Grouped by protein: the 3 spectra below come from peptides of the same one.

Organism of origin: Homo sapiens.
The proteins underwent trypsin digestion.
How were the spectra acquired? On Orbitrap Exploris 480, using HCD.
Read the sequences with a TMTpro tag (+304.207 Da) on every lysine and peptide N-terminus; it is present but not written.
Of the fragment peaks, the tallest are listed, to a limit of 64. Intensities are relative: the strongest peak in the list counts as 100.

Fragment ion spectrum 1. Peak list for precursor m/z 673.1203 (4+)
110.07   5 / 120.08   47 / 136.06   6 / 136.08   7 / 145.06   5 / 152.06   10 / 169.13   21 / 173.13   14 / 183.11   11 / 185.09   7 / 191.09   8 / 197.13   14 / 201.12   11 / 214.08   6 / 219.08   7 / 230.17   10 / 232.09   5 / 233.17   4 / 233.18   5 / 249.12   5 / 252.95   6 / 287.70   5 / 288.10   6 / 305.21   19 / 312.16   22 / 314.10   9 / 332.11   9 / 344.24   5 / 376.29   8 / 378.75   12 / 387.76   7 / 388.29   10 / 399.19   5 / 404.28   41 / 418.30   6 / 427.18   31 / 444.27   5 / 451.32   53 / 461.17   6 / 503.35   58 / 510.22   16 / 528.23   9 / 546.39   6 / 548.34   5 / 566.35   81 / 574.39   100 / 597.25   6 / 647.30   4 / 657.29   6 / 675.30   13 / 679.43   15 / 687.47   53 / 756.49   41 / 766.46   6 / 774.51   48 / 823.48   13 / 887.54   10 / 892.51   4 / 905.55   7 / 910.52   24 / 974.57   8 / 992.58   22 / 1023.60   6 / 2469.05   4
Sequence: VVALSMSPVDDTFISGSLDK - 99%
Peak identities:
- y_1, 451.32
- y_2, 566.35
- y_3, 679.43
- y_4, 766.46
- y_5, 823.48
- y_6, 910.52
- y_7, 1023.60
- b_1, 404.28
- b_2, 503.35
- b_3, 574.39
- b_4, 687.47
- b_5, 774.51
- b_6, 905.55
- b_7, 992.58
- y_2-H2O, 548.34
- y_6-H2O, 892.51
- b_5-H2O, 756.49
- b_6-H2O, 887.54
- b_7-H2O, 974.57
- a_1, 376.29
- a_3, 546.39
- int. SG, 145.06
- int. PV-CO, 169.13
- int. LS-CO, 173.13
- int. LS-H2O, 183.11
- int. SP, 185.09
- int. SM-CO, 191.09
- int. PV, 197.13
- int. LS, 201.12
- int. SGS-H2O, 214.08
- int. SM, 219.08
- int. SGS, 232.09
- int. TF, 249.12
- int. PVD, 312.16
- int. DDT-H2O, 314.10
- int. DDT, 332.11
- int. SPVD, 399.19
- int. PVDD, 427.18
- int. PVDDT, 528.23
- int. PVDDTF, 675.30
- imm. F, 120.08
- cleaved tag, 305.21

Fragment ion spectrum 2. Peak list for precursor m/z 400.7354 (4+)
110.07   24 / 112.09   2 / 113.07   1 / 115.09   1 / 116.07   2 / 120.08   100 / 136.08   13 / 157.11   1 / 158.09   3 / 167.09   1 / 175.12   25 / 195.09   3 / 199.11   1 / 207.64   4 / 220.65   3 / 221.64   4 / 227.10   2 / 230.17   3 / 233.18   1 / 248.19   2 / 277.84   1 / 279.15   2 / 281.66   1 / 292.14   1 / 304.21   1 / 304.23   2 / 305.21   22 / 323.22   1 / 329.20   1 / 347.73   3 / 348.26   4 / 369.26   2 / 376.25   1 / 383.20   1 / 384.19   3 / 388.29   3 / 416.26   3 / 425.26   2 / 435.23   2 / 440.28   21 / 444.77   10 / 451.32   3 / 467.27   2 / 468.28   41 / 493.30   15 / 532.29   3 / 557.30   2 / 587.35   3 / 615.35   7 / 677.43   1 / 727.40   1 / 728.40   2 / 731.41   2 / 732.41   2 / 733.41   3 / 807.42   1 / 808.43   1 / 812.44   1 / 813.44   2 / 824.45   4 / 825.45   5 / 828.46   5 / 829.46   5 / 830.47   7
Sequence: YFPGHSKR - 99%
Peak identities:
- y_1, 175.12
- y_2++, 304.21
- y_3++, 347.73
- y_4++, 416.26
- y_4+++, 277.84
- y_5++, 444.77
- y_6++, 493.30
- y_6+++, 329.20
- b_1, 468.28
- b_2, 615.35
- y_1-H2O, 157.11
- y_1-NH3, 158.09
- y_3-NH3, 677.43
- a_1, 440.28
- a_2, 587.35
- int. GH-CO, 167.09
- int. GH, 195.09
- int. PGH, 292.14
- imm. H, 110.07
- imm. R-NH3, 112.09
- imm. F, 120.08
- imm. Y, 136.08
- cleaved tag, 305.21

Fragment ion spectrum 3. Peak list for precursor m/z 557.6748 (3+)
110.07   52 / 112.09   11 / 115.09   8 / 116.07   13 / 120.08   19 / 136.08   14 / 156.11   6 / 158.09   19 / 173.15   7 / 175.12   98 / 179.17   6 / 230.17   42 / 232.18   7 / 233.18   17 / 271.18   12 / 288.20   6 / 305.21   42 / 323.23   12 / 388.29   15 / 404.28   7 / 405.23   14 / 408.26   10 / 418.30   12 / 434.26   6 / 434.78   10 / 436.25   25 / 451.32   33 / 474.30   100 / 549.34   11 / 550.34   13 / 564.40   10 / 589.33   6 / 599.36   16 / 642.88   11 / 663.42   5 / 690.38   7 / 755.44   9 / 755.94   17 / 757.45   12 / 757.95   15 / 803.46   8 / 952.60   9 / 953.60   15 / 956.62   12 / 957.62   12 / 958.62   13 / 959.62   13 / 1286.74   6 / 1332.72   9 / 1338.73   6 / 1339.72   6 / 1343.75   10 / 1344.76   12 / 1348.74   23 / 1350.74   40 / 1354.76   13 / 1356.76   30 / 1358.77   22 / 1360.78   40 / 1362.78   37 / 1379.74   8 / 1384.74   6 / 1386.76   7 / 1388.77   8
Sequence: MKLTDSVLR - 99%
Peak identities:
- y_1, 175.12
- y_2, 288.20
- y_4, 474.30
- y_5, 589.33
- y_6, 690.38
- y_7, 803.46
- b_1, 436.25
- b_2++, 434.78
- b_5++, 599.36
- b_6++, 642.88
- y_1-NH3, 158.09
- y_2-NH3, 271.18
- a_1, 408.26
- imm. R-NH3, 112.09
- cleaved tag, 305.21

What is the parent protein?
WD repeat-containing protein 82 (WDR82, Q6UXN9).

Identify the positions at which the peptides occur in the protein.
MKLTDSVLR (1-9), YFPGHSKR (102-109), VVALSMSPVDDTFISGSLDK (110-129).

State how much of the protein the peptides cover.
They cover 37 of 313 residues (12%).